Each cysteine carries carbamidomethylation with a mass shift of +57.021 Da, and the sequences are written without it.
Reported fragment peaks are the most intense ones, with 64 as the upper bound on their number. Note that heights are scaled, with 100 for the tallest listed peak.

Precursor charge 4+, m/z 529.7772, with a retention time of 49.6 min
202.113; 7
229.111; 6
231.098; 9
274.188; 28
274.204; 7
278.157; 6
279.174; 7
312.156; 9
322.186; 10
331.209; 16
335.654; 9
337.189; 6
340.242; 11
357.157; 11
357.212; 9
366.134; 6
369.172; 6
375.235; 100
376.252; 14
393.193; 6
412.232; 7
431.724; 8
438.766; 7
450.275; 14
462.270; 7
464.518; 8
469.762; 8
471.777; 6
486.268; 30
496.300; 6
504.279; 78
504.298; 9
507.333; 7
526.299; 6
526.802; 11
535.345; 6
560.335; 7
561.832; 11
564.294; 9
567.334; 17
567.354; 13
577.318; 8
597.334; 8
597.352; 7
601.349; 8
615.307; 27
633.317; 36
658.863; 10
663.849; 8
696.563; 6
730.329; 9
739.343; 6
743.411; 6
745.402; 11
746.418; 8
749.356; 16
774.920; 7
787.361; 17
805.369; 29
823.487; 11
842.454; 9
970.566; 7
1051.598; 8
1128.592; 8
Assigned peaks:
274.188 y2 +VR
375.235 y3 +T
504.279 y4 +E
633.317 y5 +E
805.369 y7 +GD
357.212 b3 +DLK
567.354 b5 +PI
462.270 b8^2 +KPM
1051.598 b9 +Q
526.299 b9^2
486.268 y4-H2O
615.307 y5-H2O
730.329 y6-H2O
787.361 y7-H2O
231.098 internal ET
357.157 internal PMQ
567.334 internal PIKPM
Plausible peptides: {"DLKPIKPMQFLGDEETVR": 0.99}
PTMs: none; Formula: C94H154N24O29S; Calculated monoisotopic mass: 2115.1034 Da; Mass error: -11.2 ppm; Backbone bonds with an ion: 9 of 17; Neutral mass: 2115.080 Da; Order not shown by the fragments: D1-K3, P4-I5, K6-M8, F10-L11, G12-D13, V17-R18

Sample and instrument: Conditions of this sample: extract: PBS wash with protease inhibitors. Protein digestion was performed with trypsin. Spectra were acquired on timsTOF Pro.